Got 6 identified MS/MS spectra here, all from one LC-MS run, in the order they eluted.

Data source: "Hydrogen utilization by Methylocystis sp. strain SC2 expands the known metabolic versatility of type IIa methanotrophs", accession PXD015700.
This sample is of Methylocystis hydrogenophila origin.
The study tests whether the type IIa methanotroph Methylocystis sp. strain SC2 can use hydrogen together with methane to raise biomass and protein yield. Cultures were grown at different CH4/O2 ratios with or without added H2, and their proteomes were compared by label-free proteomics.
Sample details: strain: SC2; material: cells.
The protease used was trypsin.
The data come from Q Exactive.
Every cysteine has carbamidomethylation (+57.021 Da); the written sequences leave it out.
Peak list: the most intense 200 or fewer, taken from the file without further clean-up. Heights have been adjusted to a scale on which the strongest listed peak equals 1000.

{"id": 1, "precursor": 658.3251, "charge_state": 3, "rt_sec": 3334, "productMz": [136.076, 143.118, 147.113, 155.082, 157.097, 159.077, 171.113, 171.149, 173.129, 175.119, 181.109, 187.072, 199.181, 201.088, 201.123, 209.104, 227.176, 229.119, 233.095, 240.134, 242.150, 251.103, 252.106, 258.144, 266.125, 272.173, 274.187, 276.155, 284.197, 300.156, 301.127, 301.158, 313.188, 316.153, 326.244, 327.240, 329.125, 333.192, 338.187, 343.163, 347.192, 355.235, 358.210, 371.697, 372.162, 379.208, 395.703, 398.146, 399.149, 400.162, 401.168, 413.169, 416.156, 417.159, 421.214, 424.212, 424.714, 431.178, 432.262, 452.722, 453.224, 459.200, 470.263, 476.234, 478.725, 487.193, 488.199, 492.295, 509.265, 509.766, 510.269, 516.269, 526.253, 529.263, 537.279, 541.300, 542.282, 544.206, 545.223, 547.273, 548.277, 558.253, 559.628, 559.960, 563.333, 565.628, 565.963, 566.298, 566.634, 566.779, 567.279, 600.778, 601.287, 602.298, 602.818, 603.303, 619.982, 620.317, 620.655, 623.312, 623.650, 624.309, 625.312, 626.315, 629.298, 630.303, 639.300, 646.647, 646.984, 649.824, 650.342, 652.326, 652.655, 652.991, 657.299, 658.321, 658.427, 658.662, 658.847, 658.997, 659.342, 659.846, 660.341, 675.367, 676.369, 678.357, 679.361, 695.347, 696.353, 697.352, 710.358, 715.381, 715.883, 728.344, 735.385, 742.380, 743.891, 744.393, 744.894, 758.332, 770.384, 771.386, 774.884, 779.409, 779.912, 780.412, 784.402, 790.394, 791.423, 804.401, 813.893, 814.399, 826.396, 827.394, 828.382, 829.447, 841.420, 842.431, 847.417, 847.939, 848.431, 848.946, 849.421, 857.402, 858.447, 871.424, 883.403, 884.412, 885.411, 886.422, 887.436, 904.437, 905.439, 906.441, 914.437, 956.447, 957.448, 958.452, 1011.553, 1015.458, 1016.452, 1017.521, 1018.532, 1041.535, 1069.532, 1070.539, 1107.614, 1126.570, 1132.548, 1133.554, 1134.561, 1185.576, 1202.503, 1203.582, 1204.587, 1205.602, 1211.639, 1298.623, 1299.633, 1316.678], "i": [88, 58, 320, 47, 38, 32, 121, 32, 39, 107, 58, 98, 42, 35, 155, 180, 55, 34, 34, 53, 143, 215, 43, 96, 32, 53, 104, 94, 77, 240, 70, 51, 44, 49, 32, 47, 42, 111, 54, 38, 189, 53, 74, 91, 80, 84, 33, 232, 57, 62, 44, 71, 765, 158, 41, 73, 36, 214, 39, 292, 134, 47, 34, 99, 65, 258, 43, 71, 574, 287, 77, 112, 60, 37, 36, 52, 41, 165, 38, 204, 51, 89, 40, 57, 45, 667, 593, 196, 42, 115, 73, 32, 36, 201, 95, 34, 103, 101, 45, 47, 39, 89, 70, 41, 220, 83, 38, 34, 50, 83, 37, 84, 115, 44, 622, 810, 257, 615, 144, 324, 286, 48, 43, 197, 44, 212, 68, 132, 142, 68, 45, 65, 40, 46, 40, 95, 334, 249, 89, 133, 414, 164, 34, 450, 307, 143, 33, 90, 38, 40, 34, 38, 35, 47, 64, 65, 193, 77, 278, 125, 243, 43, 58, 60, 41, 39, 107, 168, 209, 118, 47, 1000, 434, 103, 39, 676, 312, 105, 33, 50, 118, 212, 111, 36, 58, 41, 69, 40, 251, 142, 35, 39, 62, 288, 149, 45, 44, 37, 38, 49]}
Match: DYHAGLIADLGGDKAEAEK - very high
Elemental formula: C85H133N23O31
Intensity explained: 64%
Backbone bonds with an ion: 18 of 18
Order not shown by the fragments: none
Fragment ions: Y immonium = 136.076, y1 = 147.113, AD-CO internal = 159.077, HA-CO internal = 181.109, AD internal = 187.072, LI-CO internal = 199.181, AE internal = 201.088, DL-CO internal = 201.123, HA internal = 209.104, LI internal = 227.176, DL internal = 229.119, AGL internal = 242.150, a2 = 251.103, a2 iso1 = 252.106, y2-H2O = 258.144, HAG internal = 266.125, y2 = 276.155, GLI internal = 284.197, YH internal = 301.127, y6 2+ = 338.187, DLGG internal = 343.163, y3 = 347.192, AGLI internal = 355.235, HAGL internal = 379.208, y7 2+ = 395.703, b3-H2O = 398.146, b3-H2O iso1 = 399.149, AEAE internal = 401.168, b3 = 416.156, b3 iso1 = 417.159, b8 2+ = 421.214, y8 2+ = 424.212, y8 2+ iso1 = 424.714, y9 2+ = 452.722, y9 2+ iso1 = 453.224, a4 = 459.200, y4 = 476.234, b9 2+ = 478.725, b4 = 487.193, b4 iso1 = 488.199, y10 2+ = 509.265, y10 2+ iso1 = 509.766, y10 2+ iso2 = 510.269, y5-H2O = 529.263, y5 = 547.273, y5 iso1 = 548.277, y17 3+ = 565.628, y17 3+ iso1 = 565.963, y17 3+ iso2 = 566.298, y17 3+ iso3 = 566.634, y11 2+ = 566.779, y11 2+ iso1 = 567.279, y12 2+ = 602.298, y18 3+ = 619.982, y18 3+ iso1 = 620.317, y18 3+ iso2 = 620.655, parent-H2O 3+ = 652.326, parent-NH3 3+ = 652.655, parent-NH3 3+ iso1 = 652.991, parent 3+ = 658.321, y6 = 675.367, y6 iso1 = 676.369, y14 2+ = 715.381, y14 2+ iso1 = 715.883, y15 2+ = 743.891, y15 2+ iso1 = 744.393, y15 2+ iso2 = 744.894, b7 = 770.384, b7 iso1 = 771.386, y16 2+ = 779.409, y16 2+ iso1 = 779.912, y16 2+ iso2 = 780.412, y7 = 790.394, b16 2+ = 813.893, b16 2+ iso1 = 814.399, b8 = 841.420, b8 iso1 = 842.431, y8 = 847.417, y17 2+ = 847.939, y9 = 904.437, y9 iso1 = 905.439, y9 iso2 = 906.441, b9 = 956.447, b9 iso1 = 957.448, b9 iso2 = 958.452, y10 = 1017.521, y10 iso1 = 1018.532, a10 = 1041.535, b10 = 1069.532, b10 iso1 = 1070.539, y11 = 1132.548, y11 iso1 = 1133.554, y11 iso2 = 1134.561, y12-H2O = 1185.576, y12 = 1203.582, y12 iso1 = 1204.587, y13-NH3 = 1299.633, y13 = 1316.678
Probably co-isolated: LGEMGMASSFQR (2+), giving b2 = 171.113, y1 = 175.119, b3 = 300.156, y4 = 537.279, y5 = 624.309, y6 = 695.347, y8 = 883.403

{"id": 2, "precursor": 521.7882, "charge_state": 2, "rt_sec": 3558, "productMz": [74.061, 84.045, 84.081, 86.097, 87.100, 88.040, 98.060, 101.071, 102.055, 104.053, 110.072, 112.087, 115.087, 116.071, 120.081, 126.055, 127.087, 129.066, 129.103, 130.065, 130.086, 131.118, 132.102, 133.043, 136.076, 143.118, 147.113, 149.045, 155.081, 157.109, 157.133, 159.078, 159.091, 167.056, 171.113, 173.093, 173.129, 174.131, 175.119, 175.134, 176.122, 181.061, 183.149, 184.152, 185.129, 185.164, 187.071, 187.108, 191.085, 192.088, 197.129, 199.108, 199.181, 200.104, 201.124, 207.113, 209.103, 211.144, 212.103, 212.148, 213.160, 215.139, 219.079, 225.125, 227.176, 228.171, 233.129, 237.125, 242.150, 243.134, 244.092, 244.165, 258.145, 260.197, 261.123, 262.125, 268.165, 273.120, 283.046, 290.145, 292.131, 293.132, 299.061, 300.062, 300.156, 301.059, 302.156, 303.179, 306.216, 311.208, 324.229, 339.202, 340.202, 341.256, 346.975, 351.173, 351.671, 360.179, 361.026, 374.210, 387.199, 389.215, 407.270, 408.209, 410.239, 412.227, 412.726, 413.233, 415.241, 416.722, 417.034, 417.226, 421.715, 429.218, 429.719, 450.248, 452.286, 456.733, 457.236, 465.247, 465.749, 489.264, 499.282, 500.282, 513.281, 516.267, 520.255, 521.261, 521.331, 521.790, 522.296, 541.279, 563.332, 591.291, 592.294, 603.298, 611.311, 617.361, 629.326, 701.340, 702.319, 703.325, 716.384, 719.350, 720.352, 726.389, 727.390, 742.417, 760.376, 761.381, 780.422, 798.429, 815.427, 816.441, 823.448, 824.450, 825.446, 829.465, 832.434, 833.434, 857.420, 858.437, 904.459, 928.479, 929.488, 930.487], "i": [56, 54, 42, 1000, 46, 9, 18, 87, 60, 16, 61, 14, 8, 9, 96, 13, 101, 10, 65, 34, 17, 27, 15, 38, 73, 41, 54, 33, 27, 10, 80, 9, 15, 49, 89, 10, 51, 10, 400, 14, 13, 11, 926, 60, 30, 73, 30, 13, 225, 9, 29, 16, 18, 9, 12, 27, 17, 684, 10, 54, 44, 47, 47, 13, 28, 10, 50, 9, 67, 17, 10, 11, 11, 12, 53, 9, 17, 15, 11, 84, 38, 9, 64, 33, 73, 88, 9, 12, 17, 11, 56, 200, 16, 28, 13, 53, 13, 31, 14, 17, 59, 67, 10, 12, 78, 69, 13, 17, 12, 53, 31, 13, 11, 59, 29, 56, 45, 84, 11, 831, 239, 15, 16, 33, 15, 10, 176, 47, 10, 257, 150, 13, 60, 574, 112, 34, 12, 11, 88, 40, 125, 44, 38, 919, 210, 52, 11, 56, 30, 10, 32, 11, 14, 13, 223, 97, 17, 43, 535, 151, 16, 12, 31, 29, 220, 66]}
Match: LPIQAMVDR - very high
Elemental formula: C45H79N13O13S
Intensity explained: 68%
Backbone bonds with an ion: 7 of 8
Order not shown by the fragments: A5-M6
Fragment ions: Q-NH3 immonium = 84.045, L/I immonium = 86.097, L/I immonium iso1 = 87.100, D immonium = 88.040, Q immonium = 101.071, M immonium = 104.053, R-NH3 immonium = 112.087, y1-H2O = 157.109, y1 = 175.119, y1 iso1 = 176.122, a2 = 183.149, a2 iso1 = 184.152, QA internal = 200.104, b2 = 211.144, b2 iso1 = 212.148, IQ internal = 242.150, y2-NH3 = 273.120, y2 = 290.145, b3-H2O = 306.216, b3 = 324.229, PIQ internal = 339.202, y6-H2O 2+ = 351.173, y6 2+ = 360.179, y3 = 389.215, y7-NH3 2+ = 408.209, PIQA internal = 410.239, y7 2+ = 416.722, y7 2+ iso1 = 417.226, b4 = 452.286, y8-NH3 2+ = 456.733, y8-NH3 2+ iso1 = 457.236, y8 2+ = 465.247, y8 2+ iso1 = 465.749, parent-NH3 2+ = 513.281, parent 2+ = 521.790, parent 2+ iso1 = 522.296, PIQAM internal = 541.279, y5 = 591.291, y5 iso1 = 592.294, y6-H2O = 701.340, y6-NH3 = 702.319, y6-NH3 iso1 = 703.325, y6 = 719.350, y6 iso1 = 720.352, y7 = 832.434, y7 iso1 = 833.434, y8 = 929.488, y8 iso1 = 930.487

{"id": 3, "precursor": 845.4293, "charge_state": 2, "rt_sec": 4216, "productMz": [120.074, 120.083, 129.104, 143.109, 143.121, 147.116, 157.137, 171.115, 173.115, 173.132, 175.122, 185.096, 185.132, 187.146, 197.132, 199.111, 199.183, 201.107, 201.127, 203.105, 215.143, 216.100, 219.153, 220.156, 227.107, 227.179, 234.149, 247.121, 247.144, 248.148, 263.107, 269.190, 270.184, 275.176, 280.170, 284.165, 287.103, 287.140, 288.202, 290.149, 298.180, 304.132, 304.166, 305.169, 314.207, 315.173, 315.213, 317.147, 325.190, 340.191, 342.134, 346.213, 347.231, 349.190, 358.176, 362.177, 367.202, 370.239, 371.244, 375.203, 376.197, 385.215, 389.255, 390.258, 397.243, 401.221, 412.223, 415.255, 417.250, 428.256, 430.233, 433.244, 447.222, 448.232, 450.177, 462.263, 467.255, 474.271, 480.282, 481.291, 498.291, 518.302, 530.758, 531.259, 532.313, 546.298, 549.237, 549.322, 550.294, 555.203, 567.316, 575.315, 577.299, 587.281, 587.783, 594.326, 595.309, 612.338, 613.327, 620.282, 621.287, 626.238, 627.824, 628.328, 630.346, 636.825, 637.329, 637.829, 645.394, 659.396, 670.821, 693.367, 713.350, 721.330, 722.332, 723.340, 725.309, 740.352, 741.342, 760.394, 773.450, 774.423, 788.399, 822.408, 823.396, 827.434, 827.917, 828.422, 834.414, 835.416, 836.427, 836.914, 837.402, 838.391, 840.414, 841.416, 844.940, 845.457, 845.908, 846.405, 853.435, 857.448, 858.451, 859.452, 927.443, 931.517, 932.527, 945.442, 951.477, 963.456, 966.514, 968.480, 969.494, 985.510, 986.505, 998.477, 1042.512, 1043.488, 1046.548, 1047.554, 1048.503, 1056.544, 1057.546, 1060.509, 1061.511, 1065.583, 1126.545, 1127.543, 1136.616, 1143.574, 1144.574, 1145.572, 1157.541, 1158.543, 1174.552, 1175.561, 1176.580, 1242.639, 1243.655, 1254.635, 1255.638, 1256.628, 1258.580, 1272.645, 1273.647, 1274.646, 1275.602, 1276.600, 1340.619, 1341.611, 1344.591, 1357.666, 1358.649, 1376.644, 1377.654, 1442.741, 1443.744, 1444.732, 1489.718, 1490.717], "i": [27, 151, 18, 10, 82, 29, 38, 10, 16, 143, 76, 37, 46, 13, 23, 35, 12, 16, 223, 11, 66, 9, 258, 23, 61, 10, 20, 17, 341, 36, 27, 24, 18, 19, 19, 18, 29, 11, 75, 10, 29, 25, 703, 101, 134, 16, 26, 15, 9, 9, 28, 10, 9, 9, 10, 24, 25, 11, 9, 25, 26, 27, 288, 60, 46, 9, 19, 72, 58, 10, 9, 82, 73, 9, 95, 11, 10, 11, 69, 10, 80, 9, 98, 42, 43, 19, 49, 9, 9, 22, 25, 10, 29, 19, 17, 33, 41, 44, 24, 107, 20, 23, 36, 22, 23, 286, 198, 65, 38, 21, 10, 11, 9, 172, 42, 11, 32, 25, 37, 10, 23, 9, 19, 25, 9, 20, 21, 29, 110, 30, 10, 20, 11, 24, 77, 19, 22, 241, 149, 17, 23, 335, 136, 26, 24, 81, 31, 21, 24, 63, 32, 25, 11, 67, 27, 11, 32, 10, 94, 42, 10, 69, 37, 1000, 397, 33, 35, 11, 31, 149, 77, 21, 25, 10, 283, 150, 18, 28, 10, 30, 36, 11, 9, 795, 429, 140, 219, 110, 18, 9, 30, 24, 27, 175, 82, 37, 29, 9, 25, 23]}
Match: SLLTTNPELTAVCDR - very high
Elemental formula: C70H120N20O26S
Intensity explained: 29%
Backbone bonds with an ion: 11 of 14
Order not shown by the fragments: S1-L2, A11-V12, D14-R15
Fragment ions: y2 = 290.149, b3 = 314.207, b3 iso1 = 315.213, TTN internal = 317.147, b4-H2O = 397.243, b4 = 415.255, y3 = 450.177, b5-H2O = 498.291, y9 2+ = 530.758, y9 2+ iso1 = 531.259, b6-H2O = 612.338, y5 = 620.282, y5 iso1 = 621.287, b6 = 630.346, y6 = 721.330, y6 iso1 = 722.332, y6 iso2 = 723.340, y7 = 834.414, y7 iso1 = 835.416, y7 iso2 = 836.427, parent-NH3 2+ = 836.914, y8-H2O = 945.442, y8 = 963.456, y9-NH3 = 1043.488, y9 = 1060.509, y9 iso1 = 1061.511, y10 = 1174.552, y10 iso1 = 1175.561, y11-NH3 = 1258.580, y11 = 1275.602, y11 iso1 = 1276.600, y12 = 1376.644, y12 iso1 = 1377.654, y13 = 1489.718, y13 iso1 = 1490.717

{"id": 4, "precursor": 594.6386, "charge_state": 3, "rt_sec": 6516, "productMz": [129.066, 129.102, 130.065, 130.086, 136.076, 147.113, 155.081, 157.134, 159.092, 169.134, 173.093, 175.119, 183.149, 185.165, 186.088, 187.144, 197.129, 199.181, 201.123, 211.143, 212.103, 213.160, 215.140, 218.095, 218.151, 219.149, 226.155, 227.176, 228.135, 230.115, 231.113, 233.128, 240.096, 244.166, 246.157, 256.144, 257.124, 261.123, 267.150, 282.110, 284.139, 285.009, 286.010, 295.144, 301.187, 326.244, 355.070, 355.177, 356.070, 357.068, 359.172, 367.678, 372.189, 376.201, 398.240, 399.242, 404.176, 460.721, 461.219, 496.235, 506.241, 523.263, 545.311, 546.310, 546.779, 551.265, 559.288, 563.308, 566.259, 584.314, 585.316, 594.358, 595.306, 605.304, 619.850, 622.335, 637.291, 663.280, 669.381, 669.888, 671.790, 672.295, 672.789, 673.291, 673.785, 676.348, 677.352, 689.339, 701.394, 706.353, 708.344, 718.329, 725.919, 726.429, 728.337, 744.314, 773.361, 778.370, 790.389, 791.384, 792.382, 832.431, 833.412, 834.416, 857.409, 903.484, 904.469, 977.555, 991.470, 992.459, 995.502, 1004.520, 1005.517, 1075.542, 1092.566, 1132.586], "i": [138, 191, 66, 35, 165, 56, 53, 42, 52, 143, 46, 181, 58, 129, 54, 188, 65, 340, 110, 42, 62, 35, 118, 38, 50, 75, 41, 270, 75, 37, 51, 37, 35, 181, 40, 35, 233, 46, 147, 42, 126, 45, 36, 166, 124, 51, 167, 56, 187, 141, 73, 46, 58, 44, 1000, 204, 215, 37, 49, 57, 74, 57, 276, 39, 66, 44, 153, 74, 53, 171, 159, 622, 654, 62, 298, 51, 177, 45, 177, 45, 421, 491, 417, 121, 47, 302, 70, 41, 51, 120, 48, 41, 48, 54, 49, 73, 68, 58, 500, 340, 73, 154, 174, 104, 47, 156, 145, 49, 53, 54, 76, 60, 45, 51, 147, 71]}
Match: AGQFFVGATLNMFPGPK - very high
Elemental formula: C84H124N20O21S
Intensity explained: 29%
Backbone bonds with an ion: 13 of 16
Order not shown by the fragments: A1-G2, G7-A8
Fragment ions: b2 = 129.066, y1-H2O = 129.102, y1-NH3 = 130.086, y1 = 147.113, GAT-H2O internal = 212.103, y2-H2O = 226.155, VGA internal = 228.135, GAT internal = 230.115, b3-NH3 = 240.096, y2 = 244.166, b3 = 257.124, y3 = 301.187, LNM internal = 359.172, y4 = 398.240, y4 iso1 = 399.242, LNMF internal = 506.241, a5 = 523.263, y5 = 545.311, y5 iso1 = 546.310, b5 = 551.265, y6 = 676.348, y6 iso1 = 677.352, b7-H2O = 689.339, y7-NH3 = 773.361, y7 = 790.389, y8 = 903.484, y9 = 1004.520, y9 iso1 = 1005.517, y11 = 1132.586

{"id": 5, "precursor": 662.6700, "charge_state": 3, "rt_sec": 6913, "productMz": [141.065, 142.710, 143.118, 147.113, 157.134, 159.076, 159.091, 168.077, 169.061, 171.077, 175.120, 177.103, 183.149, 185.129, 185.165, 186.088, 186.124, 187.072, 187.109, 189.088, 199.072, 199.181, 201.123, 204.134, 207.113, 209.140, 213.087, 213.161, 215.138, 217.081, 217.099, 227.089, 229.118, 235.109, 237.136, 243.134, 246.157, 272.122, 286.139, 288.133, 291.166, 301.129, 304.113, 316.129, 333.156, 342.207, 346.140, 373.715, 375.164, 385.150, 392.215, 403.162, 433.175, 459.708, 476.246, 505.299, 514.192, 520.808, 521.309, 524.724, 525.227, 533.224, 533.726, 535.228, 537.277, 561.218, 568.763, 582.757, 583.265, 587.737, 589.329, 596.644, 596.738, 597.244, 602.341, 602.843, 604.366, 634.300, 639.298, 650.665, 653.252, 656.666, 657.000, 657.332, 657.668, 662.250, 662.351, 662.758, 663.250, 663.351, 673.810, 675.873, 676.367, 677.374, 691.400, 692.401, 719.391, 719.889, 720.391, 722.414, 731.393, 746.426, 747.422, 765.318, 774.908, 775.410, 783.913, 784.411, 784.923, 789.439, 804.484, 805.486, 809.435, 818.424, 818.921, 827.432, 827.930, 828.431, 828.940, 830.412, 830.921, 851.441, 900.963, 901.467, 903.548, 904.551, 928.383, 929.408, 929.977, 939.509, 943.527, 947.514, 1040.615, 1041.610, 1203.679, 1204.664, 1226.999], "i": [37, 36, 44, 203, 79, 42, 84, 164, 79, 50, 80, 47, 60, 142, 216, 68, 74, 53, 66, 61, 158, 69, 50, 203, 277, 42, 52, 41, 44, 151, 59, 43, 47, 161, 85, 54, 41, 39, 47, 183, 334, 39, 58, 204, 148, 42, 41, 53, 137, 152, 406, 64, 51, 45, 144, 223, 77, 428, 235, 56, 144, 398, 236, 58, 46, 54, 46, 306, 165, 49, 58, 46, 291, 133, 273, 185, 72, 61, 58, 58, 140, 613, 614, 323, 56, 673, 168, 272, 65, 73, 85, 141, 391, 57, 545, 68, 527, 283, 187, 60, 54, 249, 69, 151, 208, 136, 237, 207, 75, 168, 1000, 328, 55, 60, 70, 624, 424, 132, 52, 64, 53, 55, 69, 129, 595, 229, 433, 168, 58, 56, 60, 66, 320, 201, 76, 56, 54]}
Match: QGFSESFYHVLSVLTSGK - very high
Elemental formula: C91H136N22O28
Intensity explained: 70%
Backbone bonds with an ion: 16 of 17
Order not shown by the fragments: Q1-G2
Fragment ions: y1 = 147.113, b2-H2O = 168.077, b2-NH3 = 169.061, TS-H2O internal = 171.077, VL-CO internal = 185.165, b2 = 186.088, y2-H2O = 186.124, y2-NH3 = 187.109, TS internal = 189.088, SE-H2O internal = 199.072, LS internal = 201.123, y2 = 204.134, FS-CO internal = 207.113, HV-CO internal = 209.140, VL internal = 213.161, LT internal = 215.138, SE internal = 217.081, FS-H2O internal = 217.099, FS internal = 235.109, HV internal = 237.136, y3 = 291.166, YH internal = 301.129, SES internal = 304.113, b3-NH3 = 316.129, b3 = 333.156, y4 = 392.215, b4-NH3 = 403.162, y5 = 505.299, y10 2+ = 520.808, y10 2+ iso1 = 521.309, b9-H2O 2+ = 533.224, b9-H2O 2+ iso1 = 533.726, SFYH internal = 535.228, b10-H2O 2+ = 582.757, y11 2+ = 602.341, y11 2+ iso1 = 602.843, y6 = 604.366, b11-H2O 2+ = 639.298, parent-H2O 3+ = 656.666, parent-H2O 3+ iso1 = 657.000, parent-H2O 3+ iso2 = 657.332, parent-H2O 3+ iso3 = 657.668, y12 2+ = 675.873, y7 = 691.400, y7 iso1 = 692.401, y13 2+ = 719.391, y13 2+ iso1 = 719.889, y13 2+ iso2 = 720.391, b7-H2O = 765.318, y14-H2O 2+ = 774.908, y14-H2O 2+ iso1 = 775.410, y14 2+ = 783.913, y14 2+ iso1 = 784.411, y8 = 804.484, y8 iso1 = 805.486, y15-H2O 2+ = 818.424, y15-NH3 2+ = 818.921, y15 2+ = 827.432, y15 2+ iso1 = 827.930, y15 2+ iso2 = 828.431, y15 2+ iso3 = 828.940, y16 2+ = 900.963, y16 2+ iso1 = 901.467, y9 = 903.548, y9 iso1 = 904.551, b8-H2O = 928.383, y10 = 1040.615, y10 iso1 = 1041.610, y11 = 1203.679

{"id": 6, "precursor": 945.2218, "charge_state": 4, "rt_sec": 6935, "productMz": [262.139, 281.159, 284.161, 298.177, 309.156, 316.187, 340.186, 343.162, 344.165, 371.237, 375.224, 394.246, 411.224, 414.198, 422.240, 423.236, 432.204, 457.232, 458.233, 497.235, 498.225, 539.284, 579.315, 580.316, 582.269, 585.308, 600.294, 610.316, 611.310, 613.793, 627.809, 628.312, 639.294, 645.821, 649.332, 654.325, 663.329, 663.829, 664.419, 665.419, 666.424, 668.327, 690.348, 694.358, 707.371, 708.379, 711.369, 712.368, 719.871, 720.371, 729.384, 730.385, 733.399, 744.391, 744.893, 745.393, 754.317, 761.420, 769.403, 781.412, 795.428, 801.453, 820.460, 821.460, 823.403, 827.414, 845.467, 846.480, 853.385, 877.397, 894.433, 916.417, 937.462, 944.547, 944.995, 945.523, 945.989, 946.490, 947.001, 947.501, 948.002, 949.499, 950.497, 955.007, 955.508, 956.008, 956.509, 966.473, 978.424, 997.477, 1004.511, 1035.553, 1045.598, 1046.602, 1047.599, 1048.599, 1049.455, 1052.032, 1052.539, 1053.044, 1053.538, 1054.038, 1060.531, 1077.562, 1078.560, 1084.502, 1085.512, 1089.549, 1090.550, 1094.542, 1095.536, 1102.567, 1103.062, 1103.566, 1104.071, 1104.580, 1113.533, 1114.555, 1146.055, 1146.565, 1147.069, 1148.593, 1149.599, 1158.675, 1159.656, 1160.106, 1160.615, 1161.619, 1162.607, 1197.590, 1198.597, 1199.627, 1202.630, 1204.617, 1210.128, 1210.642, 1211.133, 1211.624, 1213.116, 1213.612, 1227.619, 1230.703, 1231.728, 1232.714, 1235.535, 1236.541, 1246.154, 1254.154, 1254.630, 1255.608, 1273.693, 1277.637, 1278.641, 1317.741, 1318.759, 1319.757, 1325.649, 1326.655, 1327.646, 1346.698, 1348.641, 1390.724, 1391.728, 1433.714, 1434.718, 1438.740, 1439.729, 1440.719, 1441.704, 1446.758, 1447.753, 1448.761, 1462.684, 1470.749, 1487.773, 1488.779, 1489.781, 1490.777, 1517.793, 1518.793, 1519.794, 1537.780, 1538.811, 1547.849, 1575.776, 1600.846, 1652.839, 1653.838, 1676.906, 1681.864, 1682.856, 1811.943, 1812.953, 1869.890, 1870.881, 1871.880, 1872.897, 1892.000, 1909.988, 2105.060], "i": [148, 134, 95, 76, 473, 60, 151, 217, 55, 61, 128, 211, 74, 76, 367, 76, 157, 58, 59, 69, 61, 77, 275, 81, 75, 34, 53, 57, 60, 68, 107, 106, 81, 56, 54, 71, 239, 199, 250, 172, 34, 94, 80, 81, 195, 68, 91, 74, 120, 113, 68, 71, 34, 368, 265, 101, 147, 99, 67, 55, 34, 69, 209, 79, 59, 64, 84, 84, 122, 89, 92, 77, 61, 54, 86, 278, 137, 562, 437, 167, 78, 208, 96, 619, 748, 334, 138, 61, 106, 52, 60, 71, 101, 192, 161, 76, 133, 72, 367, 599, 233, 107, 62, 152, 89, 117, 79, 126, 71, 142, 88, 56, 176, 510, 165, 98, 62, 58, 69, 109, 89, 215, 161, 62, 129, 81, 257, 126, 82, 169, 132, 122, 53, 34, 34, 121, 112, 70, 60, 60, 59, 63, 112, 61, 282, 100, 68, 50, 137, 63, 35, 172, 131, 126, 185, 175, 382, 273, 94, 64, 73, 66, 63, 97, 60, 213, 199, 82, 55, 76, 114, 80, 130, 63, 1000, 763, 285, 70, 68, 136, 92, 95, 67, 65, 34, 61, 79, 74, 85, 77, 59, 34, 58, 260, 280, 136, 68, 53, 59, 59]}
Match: VTTFGESHGPALGAIVDGCPPNIPLEAQEIQGFLDK - very high
Elemental formula: C168H261N43O54S
Intensity explained: 47%
Backbone bonds with an ion: 22 of 35
Order not shown by the fragments: V1-G9, P10-A11, G18-C19, P21-N22, G32-F33, D35-K36
Fragment ions: y2 = 262.139, y5-H2O 2+ = 281.159, b3-H2O = 284.161, PPN internal = 309.156, PLE internal = 340.186, y3 = 375.224, PLEA internal = 411.224, PPNI internal = 422.240, y9 2+ = 539.284, y5 = 579.315, y5 iso1 = 580.316, b13 2+ = 627.809, b13 2+ iso1 = 628.312, b14-H2O 2+ = 654.325, b14 2+ = 663.329, b14 2+ iso1 = 663.829, PLEAQE internal = 668.327, y6-NH3 = 690.348, y6 = 707.371, y6 iso1 = 708.379, b15 2+ = 719.871, b15 2+ iso1 = 720.371, y13 2+ = 744.391, y13 2+ iso1 = 744.893, y13 2+ iso2 = 745.393, b16 2+ = 769.403, y7 = 820.460, y7 iso1 = 821.460, b9 = 916.417, y8 = 949.499, y8 iso1 = 950.497, y17 2+ = 955.007, y17 2+ iso1 = 955.508, y17 2+ iso2 = 956.008, y17 2+ iso3 = 956.509, y9-NH3 = 1060.531, y9 = 1077.562, y9 iso1 = 1078.560, b11 = 1084.502, b11 iso1 = 1085.512, b23 2+ = 1146.055, b23 2+ iso1 = 1146.565, b23 2+ iso2 = 1147.069, y10 = 1148.593, y10 iso1 = 1149.599, b12 = 1197.590, b12 iso1 = 1198.597, y11 = 1277.637, y11 iso1 = 1278.641, b14 = 1325.649, b14 iso1 = 1326.655, y12 = 1390.724, y12 iso1 = 1391.728, b15 = 1438.740, y13-NH3 = 1470.749, y13 = 1487.773, y13 iso1 = 1488.779, y13 iso2 = 1489.781, y13 iso3 = 1490.777, y14 = 1600.846, b17 = 1652.839, b17 iso1 = 1653.838, y16 = 1811.943, y16 iso1 = 1812.953, b19 = 1869.890, b19 iso1 = 1870.881, b19 iso2 = 1871.880, b19 iso3 = 1872.897, y17-NH3 = 1892.000